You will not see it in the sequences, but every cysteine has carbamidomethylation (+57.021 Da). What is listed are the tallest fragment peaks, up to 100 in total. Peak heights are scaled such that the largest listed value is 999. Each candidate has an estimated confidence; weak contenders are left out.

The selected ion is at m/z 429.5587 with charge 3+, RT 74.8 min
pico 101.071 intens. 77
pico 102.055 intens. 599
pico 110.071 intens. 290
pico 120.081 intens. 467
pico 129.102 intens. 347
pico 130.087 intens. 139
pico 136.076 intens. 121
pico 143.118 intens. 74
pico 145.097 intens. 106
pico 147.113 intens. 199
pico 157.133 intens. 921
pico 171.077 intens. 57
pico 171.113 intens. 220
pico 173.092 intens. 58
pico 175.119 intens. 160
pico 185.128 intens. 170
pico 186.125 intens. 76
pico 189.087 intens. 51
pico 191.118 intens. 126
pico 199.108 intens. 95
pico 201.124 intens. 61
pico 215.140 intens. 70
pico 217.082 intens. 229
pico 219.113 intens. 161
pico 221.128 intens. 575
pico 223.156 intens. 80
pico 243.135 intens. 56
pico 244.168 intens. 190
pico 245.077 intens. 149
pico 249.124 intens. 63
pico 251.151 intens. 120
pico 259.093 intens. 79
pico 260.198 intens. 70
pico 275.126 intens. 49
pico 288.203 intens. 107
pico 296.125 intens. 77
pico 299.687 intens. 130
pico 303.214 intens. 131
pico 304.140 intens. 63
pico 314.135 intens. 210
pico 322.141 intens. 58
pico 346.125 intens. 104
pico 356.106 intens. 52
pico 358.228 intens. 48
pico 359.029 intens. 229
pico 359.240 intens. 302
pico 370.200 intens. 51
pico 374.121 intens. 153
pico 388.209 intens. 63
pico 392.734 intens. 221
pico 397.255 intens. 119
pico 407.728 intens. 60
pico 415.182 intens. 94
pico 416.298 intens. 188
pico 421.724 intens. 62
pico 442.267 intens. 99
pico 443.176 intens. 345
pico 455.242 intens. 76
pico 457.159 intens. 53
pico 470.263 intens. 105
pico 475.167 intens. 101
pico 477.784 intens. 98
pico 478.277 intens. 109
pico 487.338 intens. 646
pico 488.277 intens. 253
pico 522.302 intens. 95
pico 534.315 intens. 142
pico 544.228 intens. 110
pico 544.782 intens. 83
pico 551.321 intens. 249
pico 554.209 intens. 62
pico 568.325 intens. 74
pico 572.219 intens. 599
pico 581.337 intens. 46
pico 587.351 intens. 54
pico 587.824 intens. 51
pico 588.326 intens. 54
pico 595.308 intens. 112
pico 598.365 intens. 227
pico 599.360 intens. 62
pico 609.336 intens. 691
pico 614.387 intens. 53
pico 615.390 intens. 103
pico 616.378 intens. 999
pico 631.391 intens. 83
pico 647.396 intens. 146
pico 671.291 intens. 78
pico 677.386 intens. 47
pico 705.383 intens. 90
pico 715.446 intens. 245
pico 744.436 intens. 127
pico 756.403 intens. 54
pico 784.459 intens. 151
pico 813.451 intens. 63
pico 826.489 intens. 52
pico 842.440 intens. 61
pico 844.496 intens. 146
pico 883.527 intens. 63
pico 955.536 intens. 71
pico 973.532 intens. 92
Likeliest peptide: PTDEEVEAIRK (firm)
Elemental formula: C54H91N15O21 | Calculated mass: 1285.6514 Da | Precursor error: +2.2 ppm | Explained intensity: 42% | Bond coverage: 10 of 10 | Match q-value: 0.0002 | Measured neutral mass: 1285.654 Da | Termini: one end was not made by the enzyme
Assignments: 616.378 [y(5)] | 487.338 [y(4)] | 102.055 [imm. E] | 572.219 [b(5)] | 129.102 [y(1)-H2O] | 443.176 [b(4)] | 715.446 [y(6)] | 598.365 [y(5)-H2O] | 171.113 [a(2)] | 314.135 [b(3)] | 147.113 [y(1)] | 244.168 [y(4)²⁺] | 416.298 [y(3)] | 374.121 [DEE internal] | 844.496 [y(7)] | 130.087 [y(1)-NH3] | 303.214 [y(2)] | 299.687 [y(5)-H2O²⁺] | 595.308 [y(10)²⁺] | 544.228 [a(5)] | 346.125 [TDE internal] | 475.167 [TDEE internal] | 199.108 [b(2)] | 415.182 [a(4)] | 973.532 [y(8)] | 544.782 [y(9)²⁺] | 671.291 [b(6)] | 296.125 [b(3)-H2O] | 554.209 [b(5)-H2O] | 356.106 [DEE-H2O internal] | 358.228 [y(6)²⁺]

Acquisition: The sample was taken from Saccharomyces cerevisiae. Experimental condition: material: mitochondria. Proteolysis: trypsin. The instrument used was Orbitrap Exploris 480.